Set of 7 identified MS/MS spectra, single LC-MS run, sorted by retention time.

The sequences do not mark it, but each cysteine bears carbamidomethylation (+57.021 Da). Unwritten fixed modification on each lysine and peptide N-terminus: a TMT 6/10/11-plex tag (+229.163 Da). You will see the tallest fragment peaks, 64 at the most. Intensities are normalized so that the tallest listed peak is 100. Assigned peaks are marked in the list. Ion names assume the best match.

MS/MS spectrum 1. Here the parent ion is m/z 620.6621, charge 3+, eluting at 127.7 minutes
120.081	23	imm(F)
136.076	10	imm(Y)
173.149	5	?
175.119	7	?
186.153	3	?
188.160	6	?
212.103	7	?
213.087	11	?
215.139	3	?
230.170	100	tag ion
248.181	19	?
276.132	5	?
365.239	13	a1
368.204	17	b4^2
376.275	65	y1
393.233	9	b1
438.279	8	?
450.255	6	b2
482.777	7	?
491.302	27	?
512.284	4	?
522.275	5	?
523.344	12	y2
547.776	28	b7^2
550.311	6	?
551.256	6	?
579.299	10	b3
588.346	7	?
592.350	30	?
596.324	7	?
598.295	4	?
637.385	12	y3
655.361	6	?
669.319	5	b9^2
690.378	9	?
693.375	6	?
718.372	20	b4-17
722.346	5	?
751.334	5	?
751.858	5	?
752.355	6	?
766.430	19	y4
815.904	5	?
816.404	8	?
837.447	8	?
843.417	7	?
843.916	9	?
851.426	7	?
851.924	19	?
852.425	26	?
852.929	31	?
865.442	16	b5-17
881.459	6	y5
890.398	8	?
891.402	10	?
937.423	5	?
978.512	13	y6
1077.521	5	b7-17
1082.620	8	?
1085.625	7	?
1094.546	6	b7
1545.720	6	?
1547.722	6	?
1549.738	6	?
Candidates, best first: {"YGERFPDENFK": 0.99}
PTMs: only the fixed ones; Chemical formula: C80[13C]8H128N18[15N]2O24; Calculated monoisotopic mass: 1858.9619 Da; Bond coverage: 10 of 10; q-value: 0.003; From protein: Peptidyl-prolyl cis-trans isomerase B (PPIB, P23284); Location: 119-129; Species: Homo sapiens

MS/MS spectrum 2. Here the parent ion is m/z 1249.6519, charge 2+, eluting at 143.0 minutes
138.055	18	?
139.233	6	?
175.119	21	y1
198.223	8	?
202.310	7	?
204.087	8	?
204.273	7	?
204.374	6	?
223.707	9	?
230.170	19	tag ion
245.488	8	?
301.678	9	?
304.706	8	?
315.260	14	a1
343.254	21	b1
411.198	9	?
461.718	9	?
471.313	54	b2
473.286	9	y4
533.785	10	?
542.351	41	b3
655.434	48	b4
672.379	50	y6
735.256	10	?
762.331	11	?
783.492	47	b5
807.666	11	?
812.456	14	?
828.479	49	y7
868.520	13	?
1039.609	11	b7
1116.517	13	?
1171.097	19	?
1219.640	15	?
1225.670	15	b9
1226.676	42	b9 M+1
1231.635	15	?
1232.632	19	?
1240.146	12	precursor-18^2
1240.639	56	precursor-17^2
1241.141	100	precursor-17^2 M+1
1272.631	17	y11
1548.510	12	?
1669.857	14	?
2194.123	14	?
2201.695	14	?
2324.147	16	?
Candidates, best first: {"IQALQQQADEAEDRAQGLQR picked at isotope +1": 0.99}
PTMs: only the fixed ones; Chemical formula: C100[13C]4H174N33[15N]O37; Calculated monoisotopic mass: 2496.2884 Da; Bond coverage: 11 of 19; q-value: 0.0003; From protein: Tropomyosin alpha-4 chain (TPM4, P67936); Location: 14-33; Species: Homo sapiens

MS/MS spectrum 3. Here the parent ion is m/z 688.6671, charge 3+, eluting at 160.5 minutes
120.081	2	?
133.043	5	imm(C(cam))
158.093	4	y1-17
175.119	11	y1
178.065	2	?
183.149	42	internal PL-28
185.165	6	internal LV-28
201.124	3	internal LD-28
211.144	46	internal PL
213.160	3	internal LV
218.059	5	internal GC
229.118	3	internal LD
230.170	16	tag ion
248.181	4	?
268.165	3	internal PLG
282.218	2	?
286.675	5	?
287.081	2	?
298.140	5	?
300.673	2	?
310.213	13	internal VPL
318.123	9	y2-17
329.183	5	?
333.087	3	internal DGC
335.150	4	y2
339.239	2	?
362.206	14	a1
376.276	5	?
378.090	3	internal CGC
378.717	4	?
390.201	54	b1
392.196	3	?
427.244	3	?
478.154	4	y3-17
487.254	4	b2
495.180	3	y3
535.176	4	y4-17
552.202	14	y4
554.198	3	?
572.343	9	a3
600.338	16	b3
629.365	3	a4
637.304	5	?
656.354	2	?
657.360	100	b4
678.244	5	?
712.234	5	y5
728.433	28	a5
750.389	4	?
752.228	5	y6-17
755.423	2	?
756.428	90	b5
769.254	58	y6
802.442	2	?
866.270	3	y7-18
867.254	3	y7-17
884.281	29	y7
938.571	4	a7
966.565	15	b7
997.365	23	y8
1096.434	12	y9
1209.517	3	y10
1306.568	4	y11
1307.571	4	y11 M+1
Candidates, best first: {"CPLGVPLVLDGCGCCR picked at isotope +2": 0.99}
PTMs: only the fixed ones; Chemical formula: C82[13C]4H145N24[15N]O25S4; Calculated monoisotopic mass: 2060.9831 Da; Bond coverage: 15 of 15; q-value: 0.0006; From protein: CCN family member 5 (CCN5, O76076); Location: 39-54; Species: Homo sapiens

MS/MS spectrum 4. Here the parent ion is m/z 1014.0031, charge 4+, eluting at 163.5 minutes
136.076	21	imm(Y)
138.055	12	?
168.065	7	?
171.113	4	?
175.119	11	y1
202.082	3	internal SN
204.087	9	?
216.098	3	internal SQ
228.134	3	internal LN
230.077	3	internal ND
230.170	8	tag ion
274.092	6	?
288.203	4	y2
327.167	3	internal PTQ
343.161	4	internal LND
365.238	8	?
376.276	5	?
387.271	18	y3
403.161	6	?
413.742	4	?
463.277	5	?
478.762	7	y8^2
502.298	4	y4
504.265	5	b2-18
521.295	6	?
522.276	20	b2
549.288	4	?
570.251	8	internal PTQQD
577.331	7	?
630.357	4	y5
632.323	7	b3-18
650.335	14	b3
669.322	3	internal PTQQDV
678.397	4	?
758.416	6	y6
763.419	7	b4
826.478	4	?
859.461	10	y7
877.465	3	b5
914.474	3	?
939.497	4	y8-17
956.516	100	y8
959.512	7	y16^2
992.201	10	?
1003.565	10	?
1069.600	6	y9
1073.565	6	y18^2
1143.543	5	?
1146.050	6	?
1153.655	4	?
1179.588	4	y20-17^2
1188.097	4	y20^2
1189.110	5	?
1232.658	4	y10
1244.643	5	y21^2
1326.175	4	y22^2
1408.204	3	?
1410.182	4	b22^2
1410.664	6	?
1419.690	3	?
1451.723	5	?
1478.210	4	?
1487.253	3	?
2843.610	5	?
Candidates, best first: {"EYQLNDSASYYLNDLDRISQSNYIPTQQDVLR picked at isotope +2": 0.98}
PTMs: only the fixed ones; Chemical formula: C174[13C]4H273N46[15N]O61; Calculated monoisotopic mass: 4049.9810 Da; Bond coverage: 19 of 31; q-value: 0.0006; From protein: Guanine nucleotide-binding protein G(i) subunit alpha-3 (GNAI3, P08754); Location: 145-176; Species: Homo sapiens

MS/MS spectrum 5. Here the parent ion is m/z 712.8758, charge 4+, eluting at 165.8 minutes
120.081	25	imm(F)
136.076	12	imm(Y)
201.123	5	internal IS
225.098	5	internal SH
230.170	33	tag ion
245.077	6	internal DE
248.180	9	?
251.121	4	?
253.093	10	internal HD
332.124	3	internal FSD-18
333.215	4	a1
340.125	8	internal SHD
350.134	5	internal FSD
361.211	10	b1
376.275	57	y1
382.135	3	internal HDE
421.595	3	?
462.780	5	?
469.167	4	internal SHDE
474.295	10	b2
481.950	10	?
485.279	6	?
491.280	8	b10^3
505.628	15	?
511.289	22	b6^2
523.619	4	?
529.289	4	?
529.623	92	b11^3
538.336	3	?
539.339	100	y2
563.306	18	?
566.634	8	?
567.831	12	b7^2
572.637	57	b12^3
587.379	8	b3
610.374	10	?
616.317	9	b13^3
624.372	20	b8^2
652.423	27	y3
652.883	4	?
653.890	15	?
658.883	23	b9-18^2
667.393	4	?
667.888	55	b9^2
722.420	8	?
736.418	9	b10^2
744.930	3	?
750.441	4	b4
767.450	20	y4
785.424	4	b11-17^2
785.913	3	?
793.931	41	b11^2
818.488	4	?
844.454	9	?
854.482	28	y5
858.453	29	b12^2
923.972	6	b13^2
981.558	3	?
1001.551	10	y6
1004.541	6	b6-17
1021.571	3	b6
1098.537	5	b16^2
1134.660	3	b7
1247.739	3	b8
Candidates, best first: {"MIIYRDLISHDEMFSDIYK picked at isotope +1": 0.99}
PTMs: only the fixed ones; Chemical formula: C124[13C]8H205N27[15N]2O36S2; Calculated monoisotopic mass: 2846.4753 Da; Bond coverage: 17 of 18; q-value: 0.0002; From protein: Translationally-controlled tumor protein (TPT1, P13693); Location: 1-19; Species: Homo sapiens

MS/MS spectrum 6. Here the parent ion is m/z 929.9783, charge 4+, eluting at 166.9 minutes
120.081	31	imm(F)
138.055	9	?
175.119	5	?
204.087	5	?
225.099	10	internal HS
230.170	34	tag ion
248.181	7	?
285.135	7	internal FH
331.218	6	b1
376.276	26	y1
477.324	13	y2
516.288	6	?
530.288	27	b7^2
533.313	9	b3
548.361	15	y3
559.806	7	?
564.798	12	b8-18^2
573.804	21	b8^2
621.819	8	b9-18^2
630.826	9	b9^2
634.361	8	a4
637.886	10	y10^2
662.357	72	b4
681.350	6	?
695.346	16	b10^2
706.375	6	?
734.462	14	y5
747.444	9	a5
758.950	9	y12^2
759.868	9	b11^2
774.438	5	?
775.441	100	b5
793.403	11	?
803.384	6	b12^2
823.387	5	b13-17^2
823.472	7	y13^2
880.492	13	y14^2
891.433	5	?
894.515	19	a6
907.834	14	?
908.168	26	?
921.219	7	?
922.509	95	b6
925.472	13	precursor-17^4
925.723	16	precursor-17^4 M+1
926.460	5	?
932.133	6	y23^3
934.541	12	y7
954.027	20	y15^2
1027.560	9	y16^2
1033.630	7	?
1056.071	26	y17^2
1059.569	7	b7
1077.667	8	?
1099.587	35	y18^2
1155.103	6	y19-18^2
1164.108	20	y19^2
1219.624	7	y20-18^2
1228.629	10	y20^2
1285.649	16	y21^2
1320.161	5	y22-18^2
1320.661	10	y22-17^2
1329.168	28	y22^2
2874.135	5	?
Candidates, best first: {"TTTELFHSNEESGFFNELEALRAESVATK picked at isotope +1": 0.99}
PTMs: only the fixed ones; Chemical formula: C158[13C]8H257N39[15N]2O55; Calculated monoisotopic mass: 3714.8783 Da; Bond coverage: 22 of 28; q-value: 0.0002; From protein: A-kinase anchor protein 9 (AKAP9, Q99996); Location: 2674-2702; Species: Homo sapiens

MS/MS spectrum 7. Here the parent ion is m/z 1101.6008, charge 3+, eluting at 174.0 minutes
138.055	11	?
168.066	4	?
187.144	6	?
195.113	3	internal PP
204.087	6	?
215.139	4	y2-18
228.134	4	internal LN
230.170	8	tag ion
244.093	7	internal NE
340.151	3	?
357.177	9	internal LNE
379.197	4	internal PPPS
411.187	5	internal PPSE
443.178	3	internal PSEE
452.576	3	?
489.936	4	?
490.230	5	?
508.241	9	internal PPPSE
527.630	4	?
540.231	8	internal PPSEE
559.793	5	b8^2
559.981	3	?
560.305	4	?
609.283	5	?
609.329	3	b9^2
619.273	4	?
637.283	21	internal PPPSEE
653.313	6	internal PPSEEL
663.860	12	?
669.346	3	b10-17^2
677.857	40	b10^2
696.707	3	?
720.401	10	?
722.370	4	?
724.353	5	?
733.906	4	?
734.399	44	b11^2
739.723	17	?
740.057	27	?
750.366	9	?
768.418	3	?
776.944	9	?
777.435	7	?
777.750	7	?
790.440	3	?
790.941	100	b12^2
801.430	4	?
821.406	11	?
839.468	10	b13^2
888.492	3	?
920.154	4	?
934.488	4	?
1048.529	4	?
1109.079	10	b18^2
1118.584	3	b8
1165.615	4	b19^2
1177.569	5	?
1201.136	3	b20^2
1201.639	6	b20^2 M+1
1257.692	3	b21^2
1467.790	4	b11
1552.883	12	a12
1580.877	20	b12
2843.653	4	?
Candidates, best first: {"SGNTFRPEVHLLPPPSEELALNELVTLT": 0.90}
PTMs: only the fixed ones; Chemical formula: C146[13C]4H241N36[15N]O46; Calculated monoisotopic mass: 3301.7761 Da; Bond coverage: 10 of 27; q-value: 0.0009

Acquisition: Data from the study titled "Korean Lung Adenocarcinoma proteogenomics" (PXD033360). The biological material was derived from Homo sapiens. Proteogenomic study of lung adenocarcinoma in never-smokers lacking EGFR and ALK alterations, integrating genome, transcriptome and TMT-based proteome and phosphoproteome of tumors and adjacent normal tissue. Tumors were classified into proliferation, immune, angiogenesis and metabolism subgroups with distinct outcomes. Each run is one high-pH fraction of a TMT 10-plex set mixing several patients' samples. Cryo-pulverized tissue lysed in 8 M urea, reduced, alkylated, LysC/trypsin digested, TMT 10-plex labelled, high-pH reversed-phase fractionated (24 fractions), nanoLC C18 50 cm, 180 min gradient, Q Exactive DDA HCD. Sample details: material: lung tissue; clinical group: never-smoker lung adenocarcinoma without EGFR or ALK alteration; extract: tryptic peptides, high-pH reversed-phase fraction, global proteome; fraction: 10. The proteins had been digested by trypsin. Acquisition: HCD on Q Exactive.